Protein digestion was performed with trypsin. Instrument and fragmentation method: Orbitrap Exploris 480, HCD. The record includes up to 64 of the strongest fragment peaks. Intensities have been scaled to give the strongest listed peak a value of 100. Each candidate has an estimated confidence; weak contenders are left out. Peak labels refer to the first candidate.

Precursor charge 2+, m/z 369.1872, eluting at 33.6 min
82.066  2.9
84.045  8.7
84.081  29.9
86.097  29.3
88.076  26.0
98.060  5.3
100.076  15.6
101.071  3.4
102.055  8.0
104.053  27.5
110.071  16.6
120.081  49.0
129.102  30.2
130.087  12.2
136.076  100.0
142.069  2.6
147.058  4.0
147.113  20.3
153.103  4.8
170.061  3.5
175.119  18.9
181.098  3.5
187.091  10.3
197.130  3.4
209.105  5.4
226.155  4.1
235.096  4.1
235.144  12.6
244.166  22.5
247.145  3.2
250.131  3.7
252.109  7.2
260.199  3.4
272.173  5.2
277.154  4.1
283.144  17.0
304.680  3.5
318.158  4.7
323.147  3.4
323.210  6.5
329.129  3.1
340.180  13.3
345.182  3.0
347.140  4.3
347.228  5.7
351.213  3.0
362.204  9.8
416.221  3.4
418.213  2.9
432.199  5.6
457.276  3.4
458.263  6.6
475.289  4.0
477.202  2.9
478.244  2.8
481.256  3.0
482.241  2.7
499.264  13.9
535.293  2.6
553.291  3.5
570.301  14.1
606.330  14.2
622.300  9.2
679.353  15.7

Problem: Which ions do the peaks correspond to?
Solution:
- 147.113: y1 +K
- 244.166: y2 +P
- 535.293: y5 +GSF
- 606.330: y6 +A
- 347.140: b4
- 129.102: y1-H2O
- 130.087: y1-NH3
- 226.155: y2-H2O
- 329.129: b4-H2O
- 84.081: imm. K-NH3
- 104.053: imm. M
- 120.081: imm. F

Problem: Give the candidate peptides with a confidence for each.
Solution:
- MAGSFPK | confident